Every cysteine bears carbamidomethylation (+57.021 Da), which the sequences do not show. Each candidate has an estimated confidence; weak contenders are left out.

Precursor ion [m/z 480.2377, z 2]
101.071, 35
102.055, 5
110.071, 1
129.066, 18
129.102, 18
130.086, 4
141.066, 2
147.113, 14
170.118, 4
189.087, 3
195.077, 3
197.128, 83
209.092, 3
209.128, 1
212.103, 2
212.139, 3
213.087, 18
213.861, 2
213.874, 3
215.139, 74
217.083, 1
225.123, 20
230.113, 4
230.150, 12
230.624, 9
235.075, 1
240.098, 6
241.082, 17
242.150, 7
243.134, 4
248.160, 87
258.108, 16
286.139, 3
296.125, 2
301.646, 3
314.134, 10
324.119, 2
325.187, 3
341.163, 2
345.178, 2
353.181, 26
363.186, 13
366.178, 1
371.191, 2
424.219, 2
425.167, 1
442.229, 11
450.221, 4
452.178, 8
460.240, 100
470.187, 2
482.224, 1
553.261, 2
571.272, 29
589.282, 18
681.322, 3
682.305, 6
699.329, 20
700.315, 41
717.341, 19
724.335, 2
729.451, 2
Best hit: EIQEPDTK (prob. 0.99)
Modifications: none; Formula: C40H66N10O17; Matched intensity: 78%; Bonds covered: 6 of 7; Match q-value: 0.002; Neutral mass: 958.461 Da; Stretches of unproven order: E1-I2
What each peak is:
  101.071 Q immonium
  102.055 a1
  129.102 y1-H2O
  130.086 y1-NH3
  147.113 y1
  189.087 int(DT-CO)
  213.087 int(PD)
  215.139 a2
  217.083 int(DT)
  225.123 b2-H2O
  230.113 int(QE-CO)
  230.150 y2-H2O
  230.624 y4²⁺
  240.098 int(QE-H2O)
  242.150 int(IQ)
  243.134 b2
  248.160 y2
  258.108 int(QE)
  286.139 y5-H2O²⁺
  296.125 int(PDT-H2O)
  314.134 int(PDT)
  345.178 y3-H2O
  353.181 b3-H2O
  363.186 y3
  371.191 b3
  442.229 y4-H2O
  460.240 y4
  470.187 int(QEPD)
  482.224 b4-H2O
  571.272 y5-H2O
  589.282 y5
  699.329 y6-H2O
  700.315 y6-NH3
  717.341 y6

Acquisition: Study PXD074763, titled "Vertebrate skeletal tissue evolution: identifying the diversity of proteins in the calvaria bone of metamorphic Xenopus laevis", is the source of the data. The sample originates from Xenopus laevis. Conditions of this sample: material: calvaria bone (frontoparietal); time: stage NF60 (metamorphic tadpole). enzyme=trypsin. Acquired on Q Exactive HF-X. Where isotope peaks gave a fragment's charge, it was converted to its singly charged m/z.